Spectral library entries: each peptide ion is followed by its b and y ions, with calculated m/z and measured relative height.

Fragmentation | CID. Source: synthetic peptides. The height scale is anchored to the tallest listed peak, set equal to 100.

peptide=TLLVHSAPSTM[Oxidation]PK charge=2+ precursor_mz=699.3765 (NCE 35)
215.139 15 b2
244.166 9 y2
328.223 31 b3
391.201 3 y3
427.292 12 b4
486.234 61 y9^2+
492.249 3 y4
504.280 3 b10^2+
535.769 41 y10^2+
564.350 33 b5
577.797 1 b11^2+
579.281 4 y5
592.311 39 y11^2+
648.853 5 y12^2+
651.382 28 b6
676.333 77 y6
722.420 23 b7
747.371 48 y7
834.403 100 y8
971.461 100 y9
1007.552 4 b10
1070.530 13 y10
1154.587 15 b11
1183.614 4 y11

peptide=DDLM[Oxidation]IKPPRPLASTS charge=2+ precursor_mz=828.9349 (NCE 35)
344.145 5 b3
491.181 20 b4
541.787 1 b9^2+
575.304 2 y6
604.265 12 b5
657.366 3 y12^2+
682.374 5 b12^2+
713.908 26 y13^2+
725.890 2 b13^2+
731.405 1 y7
771.421 6 y14^2+
776.414 3 b14^2+
925.510 100 y9
926.465 32 b8
1053.605 16 y10
1082.566 2 b9
1166.689 5 y11

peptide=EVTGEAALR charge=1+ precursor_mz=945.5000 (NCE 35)
288.203 9 y2
359.240 18 y3
387.187 1 b4
430.277 90 y4
516.230 3 b5
559.320 9 y5
587.267 7 b6
616.341 12 y6
658.304 17 b7
717.389 12 y7
771.388 9 b8
816.457 100 y8

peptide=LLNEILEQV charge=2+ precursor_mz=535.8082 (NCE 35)
227.175 2 b2
246.145 19 y2
341.218 4 b3
375.187 50 y3
470.261 26 b4
488.271 100 y4
583.345 88 b5
601.356 16 y5
696.429 80 b6
730.398 3 y6
825.472 29 b7
844.441 4 y7
953.530 31 b8

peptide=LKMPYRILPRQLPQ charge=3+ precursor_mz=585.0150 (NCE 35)
242.186 5 b2
244.129 1 y2
373.227 4 b3
508.310 5 b8^2+
690.909 45 y11^2+
738.426 5 y6
755.458 10 b12^2+
756.429 100 y12^2+
820.477 3 y13^2+

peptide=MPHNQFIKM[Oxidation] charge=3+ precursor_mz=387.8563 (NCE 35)
166.053 6 y1
240.605 2 b4^2+
277.654 2 y4^2+
294.148 7 y2
304.634 16 b5^2+
341.683 3 y5^2+
366.159 92 b3
378.168 5 b6^2+
407.232 13 y3
467.234 3 y7^2+
480.202 2 b4
498.758 19 b8^2+
515.761 100 y8^2+
554.301 11 y4
608.261 2 b5

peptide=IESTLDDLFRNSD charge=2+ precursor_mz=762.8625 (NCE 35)
243.134 13 b2
330.166 8 b3
335.120 8 y3
376.190 2 y6^2+
431.214 7 b4
491.221 77 y4
544.298 16 b5
547.759 1 y9^2+
595.806 12 b10^2+
598.283 1 y10^2+
638.289 71 y5
641.799 21 y11^2+
652.828 33 b11^2+
659.325 18 b6
696.344 100 b12^2+
706.320 12 y12^2+
751.373 15 y6
774.352 9 b7
866.400 41 y7
887.436 18 b8
981.427 98 y8
1034.504 23 b9
1094.511 28 y9
1190.605 44 b10
1195.559 16 y10
1282.591 62 y11
1304.648 9 b11
1411.634 2 y12

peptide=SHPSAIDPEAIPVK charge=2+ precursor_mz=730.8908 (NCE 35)
225.098 17 b2
343.234 12 y3
456.318 2 y4
480.220 2 b5
527.355 3 y5
559.777 2 b11^2+
593.304 6 b6
608.304 4 b12^2+
618.845 50 y12^2+
656.398 1 y6
657.838 2 b13^2+
687.375 4 y13^2+
708.331 21 b7
753.451 33 y7
868.477 13 y8
934.427 5 b9
981.562 9 y9
1005.464 2 b10
1052.599 5 y10
1118.548 17 b11
1139.631 5 y11
1236.683 100 y12
1314.669 2 b13

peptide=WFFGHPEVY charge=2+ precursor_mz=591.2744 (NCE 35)
182.081 10 y1
281.150 7 y2
334.155 25 b2
451.203 4 b7^2+
481.223 7 b3
500.737 46 b8^2+
507.245 25 y4
644.304 2 y5
675.304 21 b5
701.325 18 y6
848.394 100 y7
901.399 10 b7
995.462 10 y8
1000.468 41 b8

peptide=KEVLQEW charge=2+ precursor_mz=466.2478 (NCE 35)
205.097 56 y1
258.145 12 b2
299.682 2 b5^2+
334.140 35 y2
357.213 25 b3
364.203 6 b6^2+
470.297 2 b4
575.282 21 y4
598.356 72 b5
674.351 8 y5
727.398 100 b6
803.393 9 y6